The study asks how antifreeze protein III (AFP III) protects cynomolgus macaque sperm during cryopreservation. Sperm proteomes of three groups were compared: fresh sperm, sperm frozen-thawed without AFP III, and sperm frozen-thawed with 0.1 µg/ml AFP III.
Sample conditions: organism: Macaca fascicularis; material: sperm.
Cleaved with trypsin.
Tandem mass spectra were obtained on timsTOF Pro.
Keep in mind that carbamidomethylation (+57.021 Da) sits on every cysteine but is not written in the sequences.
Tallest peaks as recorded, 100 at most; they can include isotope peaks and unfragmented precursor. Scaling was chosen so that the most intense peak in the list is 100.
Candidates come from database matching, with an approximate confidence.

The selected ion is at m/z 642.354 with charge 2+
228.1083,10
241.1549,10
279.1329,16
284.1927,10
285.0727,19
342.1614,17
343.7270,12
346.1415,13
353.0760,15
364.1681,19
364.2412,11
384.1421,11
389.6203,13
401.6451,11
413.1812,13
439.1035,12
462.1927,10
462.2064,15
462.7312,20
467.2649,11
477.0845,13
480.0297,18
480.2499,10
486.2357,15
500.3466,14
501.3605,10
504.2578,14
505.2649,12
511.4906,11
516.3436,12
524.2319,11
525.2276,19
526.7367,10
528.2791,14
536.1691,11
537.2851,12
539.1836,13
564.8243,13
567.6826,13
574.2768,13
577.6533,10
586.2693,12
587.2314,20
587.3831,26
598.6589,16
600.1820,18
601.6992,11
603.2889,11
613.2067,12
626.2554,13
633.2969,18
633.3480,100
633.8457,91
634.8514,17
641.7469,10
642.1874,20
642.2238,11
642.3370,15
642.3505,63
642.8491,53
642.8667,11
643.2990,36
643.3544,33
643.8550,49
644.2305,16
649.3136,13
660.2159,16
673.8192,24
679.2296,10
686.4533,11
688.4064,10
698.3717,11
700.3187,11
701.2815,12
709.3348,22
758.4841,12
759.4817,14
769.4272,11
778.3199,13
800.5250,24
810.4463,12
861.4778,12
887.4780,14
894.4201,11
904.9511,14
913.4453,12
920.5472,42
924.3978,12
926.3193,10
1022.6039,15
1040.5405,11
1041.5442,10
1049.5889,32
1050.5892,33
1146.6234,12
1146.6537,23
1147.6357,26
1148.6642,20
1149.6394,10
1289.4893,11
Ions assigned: 500.3466 y4, 587.3831 y5, 686.4533 y6, 343.7270 y6^2, 920.5472 y8, 1049.5889 y9, 1146.6537 y10, 364.1681 b3, 564.8243 y10-H2O^2, 346.1415 b3-H2O, 633.3480 p-H2O^2, 642.3505 p^2, 633.8457 p-H2O^2 iso1, 642.8491 p^2 iso1, 643.3544 p^2 iso2, 643.8550 p^2 iso3, 1050.5892 y9 iso1
Sequences that fit:
1) HPEYAVSVLLR (secure)
PTMs: none; Molecular formula: C59H94N16O16; Theoretical neutral mass: 1282.7034 Da; Share of listed intensity explained: 35%; Bonds covered: 6 of 10; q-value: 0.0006; Order not shown by the fragments: Y4-A5, V8-R11